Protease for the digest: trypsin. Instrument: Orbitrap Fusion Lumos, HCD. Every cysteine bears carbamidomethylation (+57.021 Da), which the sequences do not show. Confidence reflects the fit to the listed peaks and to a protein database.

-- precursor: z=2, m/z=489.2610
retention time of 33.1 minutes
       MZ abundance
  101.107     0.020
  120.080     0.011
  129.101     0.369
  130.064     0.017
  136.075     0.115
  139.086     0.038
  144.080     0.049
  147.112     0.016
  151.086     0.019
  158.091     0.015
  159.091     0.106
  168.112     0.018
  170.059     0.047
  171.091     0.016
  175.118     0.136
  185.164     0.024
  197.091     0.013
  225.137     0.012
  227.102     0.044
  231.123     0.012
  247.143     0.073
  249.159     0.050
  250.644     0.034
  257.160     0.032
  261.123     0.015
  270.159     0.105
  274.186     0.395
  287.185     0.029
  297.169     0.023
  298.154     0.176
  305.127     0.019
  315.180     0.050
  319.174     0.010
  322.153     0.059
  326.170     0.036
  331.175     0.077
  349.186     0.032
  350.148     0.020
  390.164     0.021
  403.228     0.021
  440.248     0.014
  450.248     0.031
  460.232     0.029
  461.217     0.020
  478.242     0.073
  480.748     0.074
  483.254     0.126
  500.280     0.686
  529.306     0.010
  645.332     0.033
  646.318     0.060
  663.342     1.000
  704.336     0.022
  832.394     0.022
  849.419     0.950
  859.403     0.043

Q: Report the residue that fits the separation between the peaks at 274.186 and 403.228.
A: The gap equals 129.042 and corresponds to glutamate (E), which has a residue mass of 129.043.

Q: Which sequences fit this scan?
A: KWYPEVR, confident, 99%

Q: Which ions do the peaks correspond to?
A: {"101.107": "a1", "136.075": "imm(Y)", "158.091": "y1-NH3", "159.091": "imm(W)", "175.118": "y1", "227.102": "int PE", "250.644": "y4(2+)", "257.160": "y2-NH3", "261.123": "int YP", "274.186": "y2", "287.185": "a2", "297.169": "b2-H2O", "298.154": "b2-NH3", "315.180": "b2", "322.153": "int WY-CO", "326.170": "int PEV", "350.148": "int WY", "390.164": "int YPE", "403.228": "y3", "450.248": "a3", "460.232": "b3-H2O", "461.217": "b3-NH3", "478.242": "b3", "480.748": "parent-NH3(2+)", "483.254": "y4-NH3", "500.280": "y4", "645.332": "y5-H2O", "646.318": "y5-NH3", "663.342": "y5", "704.336": "b5", "832.394": "y6-NH3", "849.419": "y6"}

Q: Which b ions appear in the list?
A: b2, b3 and b5.

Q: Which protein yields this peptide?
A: Ras-related C3 botulinum toxin substrate 1 (Rac1, P63001), residues 96 to 102; the same sequence is also encoded elsewhere (other genes: 1).